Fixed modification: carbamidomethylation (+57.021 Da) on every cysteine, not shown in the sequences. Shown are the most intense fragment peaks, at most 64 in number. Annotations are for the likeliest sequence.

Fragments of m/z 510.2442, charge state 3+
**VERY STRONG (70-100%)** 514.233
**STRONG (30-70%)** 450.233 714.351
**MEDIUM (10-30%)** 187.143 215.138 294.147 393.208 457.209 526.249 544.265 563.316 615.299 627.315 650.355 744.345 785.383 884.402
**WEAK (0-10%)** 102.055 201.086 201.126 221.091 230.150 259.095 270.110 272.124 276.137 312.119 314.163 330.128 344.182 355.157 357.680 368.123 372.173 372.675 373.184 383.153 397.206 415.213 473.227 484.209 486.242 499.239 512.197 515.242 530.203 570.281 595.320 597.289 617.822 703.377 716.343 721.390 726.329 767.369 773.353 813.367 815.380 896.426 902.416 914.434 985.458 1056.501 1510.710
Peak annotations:
514.23 y4
714.35 y6
450.23 y4-CH4SO
187.14 a2
627.32 y5
884.40 b9-H2O
785.38 y7
744.35 b7
615.30 b6
650.36 y6-CH4SO
215.14 b2
294.15 y2
544.27 b5
457.21 y3
563.32 y5-CH4SO
526.25 b5-H2O
312.12 int. EEA-H2O
597.29 b6-H2O
914.43 y8
726.33 b7-H2O
815.38 b8
896.43 y8-H2O
102.06 imm(E)
473.23 b4
259.10 int. EE
330.13 int. EEA
721.39 y7-CH4SO
230.15 y2-CH4SO
344.18 b3
902.42 b9
985.46 y9
201.09 int. EA
357.68 y6^2
272.12 int. EAA
221.09 int. GY
716.34 a7
767.37 y7-H2O
276.14 y2-H2O
1056.50 y10
314.16 y5^2
Candidate sequences:
1. TLEEAAEASLGYM[Oxidation]K - 0.99
Modified residues: oxidation on M13 | Chemical formula: C65H105N15O25S | Precursor mass error: -1.2 ppm | Intensity explained: 83% | Backbone bonds with an ion: 11 of 13 | Precursor neutral mass: 1527.711 Da | Order not fixed by the main ion series: T1-L2, M13-K14

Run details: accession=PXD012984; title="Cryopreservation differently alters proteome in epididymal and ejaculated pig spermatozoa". The sample originates from Sus scrofa domesticus. Sample conditions: material: spermatozoa. Digestion was done with trypsin. Instrument | TripleTOF 5600.